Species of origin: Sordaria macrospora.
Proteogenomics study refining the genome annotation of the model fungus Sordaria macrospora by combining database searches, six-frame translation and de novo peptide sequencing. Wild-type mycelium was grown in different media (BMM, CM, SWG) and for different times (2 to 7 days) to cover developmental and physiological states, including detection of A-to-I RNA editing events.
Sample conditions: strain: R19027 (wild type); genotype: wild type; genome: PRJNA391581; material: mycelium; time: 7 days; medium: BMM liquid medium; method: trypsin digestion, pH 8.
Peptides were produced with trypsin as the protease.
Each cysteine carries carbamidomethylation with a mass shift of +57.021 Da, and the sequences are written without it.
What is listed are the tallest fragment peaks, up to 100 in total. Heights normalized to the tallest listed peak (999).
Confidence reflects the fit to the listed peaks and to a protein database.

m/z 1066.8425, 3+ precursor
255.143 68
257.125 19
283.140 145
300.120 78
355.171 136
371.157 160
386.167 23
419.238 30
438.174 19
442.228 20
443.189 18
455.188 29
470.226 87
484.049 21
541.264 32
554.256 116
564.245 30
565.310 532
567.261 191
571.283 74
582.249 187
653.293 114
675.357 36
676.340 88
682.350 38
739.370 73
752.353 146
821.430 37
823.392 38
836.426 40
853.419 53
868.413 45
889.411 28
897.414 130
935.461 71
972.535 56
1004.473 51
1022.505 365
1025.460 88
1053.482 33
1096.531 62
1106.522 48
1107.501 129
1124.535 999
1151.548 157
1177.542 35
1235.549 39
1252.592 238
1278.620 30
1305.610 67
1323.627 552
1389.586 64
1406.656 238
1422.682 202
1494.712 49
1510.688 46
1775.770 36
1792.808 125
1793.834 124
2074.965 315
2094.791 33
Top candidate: AGQEGKPNDQVPGGAPSDAVATESNQQPIAHGA (very strong)
Modified residues: none
Formula: C132H208N42O51
Monoisotopic mass: 3197.4974 Da
Precursor error: +2.6 ppm
Bond coverage: 19 of 32
Protein match: RRM domain-containing protein (SMACR_00702, A0A8S8ZWS9)
Location: 240-272
Species: Sordaria macrospora
Neutral mass: 3197.506 Da
Labelled peaks:
ion	m/z
b3	257.125
int(PGGA)	283.140
int(PSD)	300.120
y4	355.171
int(APSD)	371.157
b4	386.167
int(PIAH)	419.238
b5	443.189
int(PNDQ)	455.188
int(PSDAV)	470.226
int(PSDAVA)	541.264
b6-NH3	554.256
y6	565.310
y11-H2O^2	567.261
b6	571.283
y7-NH3	676.340
b16^2	752.353
y8	821.430
b9	897.414
y9	935.461
y10-H2O	1004.473
y10	1022.505
b10	1025.460
a11	1096.531
b11-H2O	1106.522
b11-NH3	1107.501
b11	1124.535
y11	1151.548
y12-NH3	1235.549
y12	1252.592
b13	1278.620
y13-H2O	1305.610
y13	1323.627
b15	1406.656
y14	1422.682
y22	2074.965